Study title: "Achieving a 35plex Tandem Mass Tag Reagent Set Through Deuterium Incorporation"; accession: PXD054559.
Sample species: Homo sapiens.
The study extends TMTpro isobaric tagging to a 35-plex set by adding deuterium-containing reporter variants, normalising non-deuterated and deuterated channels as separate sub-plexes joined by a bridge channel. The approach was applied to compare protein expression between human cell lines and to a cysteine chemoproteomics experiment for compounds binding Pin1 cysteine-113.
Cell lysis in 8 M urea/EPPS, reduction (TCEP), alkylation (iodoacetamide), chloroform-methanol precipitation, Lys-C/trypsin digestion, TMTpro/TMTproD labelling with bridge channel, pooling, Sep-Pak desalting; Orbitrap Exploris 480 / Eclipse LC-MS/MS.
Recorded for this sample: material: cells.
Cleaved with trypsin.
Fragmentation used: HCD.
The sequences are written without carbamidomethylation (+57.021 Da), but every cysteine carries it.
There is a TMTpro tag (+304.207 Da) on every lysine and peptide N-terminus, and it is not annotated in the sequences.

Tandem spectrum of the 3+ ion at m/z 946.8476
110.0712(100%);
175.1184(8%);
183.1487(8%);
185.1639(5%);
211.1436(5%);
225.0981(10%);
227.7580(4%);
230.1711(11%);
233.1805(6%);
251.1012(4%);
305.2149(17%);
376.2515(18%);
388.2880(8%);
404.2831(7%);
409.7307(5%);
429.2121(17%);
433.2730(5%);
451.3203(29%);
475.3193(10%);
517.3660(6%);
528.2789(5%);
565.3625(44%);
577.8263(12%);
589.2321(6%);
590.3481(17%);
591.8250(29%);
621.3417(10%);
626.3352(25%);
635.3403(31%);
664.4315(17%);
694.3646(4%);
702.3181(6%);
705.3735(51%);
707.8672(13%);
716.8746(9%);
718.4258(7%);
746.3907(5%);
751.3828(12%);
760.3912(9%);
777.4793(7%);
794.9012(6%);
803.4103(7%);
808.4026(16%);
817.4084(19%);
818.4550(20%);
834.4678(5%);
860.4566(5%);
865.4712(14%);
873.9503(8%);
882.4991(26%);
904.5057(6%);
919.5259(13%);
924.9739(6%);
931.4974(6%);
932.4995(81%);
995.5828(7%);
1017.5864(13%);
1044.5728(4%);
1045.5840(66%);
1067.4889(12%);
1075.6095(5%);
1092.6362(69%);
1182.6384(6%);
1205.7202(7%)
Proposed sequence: AVDDLNLHSYSNLPIW(diox)VNK
Match probability: 90%
Mods: dioxidation on W16
Monoisotopic mass: 2837.5209 Da
Precursor mass error: +0.0 ppm
Protein: Cytoplasmic dynein 1 heavy chain 1 (DYNC1H1, Q14204)
Organism: Homo sapiens
Measured neutral mass: 2837.521 Da
Annotated peaks:
  110.0712 H immonium
  183.1487 int(LP-CO)
  211.1436 int(LP)
  225.0981 int(HS)
  251.1012 int(SY)
  305.2149 cleaved tag
  376.2515 b1
  429.2121 int(PIW(diox))
  451.3203 y1
  475.3193 b2
  528.2789 int(PIW(diox)V)
  565.3625 y2
  590.3481 b3
  591.8250 b8++
  626.3352 b9-H2O++
  635.3403 b9++
  664.4315 y3
  705.3735 b4
  707.8672 b10-H2O++
  716.8746 b10++
  751.3828 b11-H2O++
  760.3912 b11++
  808.4026 b12-H2O++
  817.4084 b12++
  818.4550 b5
  865.4712 y4-NH3
  873.9503 b13++
  882.4991 y4
  904.5057 a6
  932.4995 b6
  995.5828 y5
  1017.5864 a7
  1045.5840 b7
  1075.6095 y6-NH3
  1092.6362 y6
  1182.6384 b8
  1205.7202 y7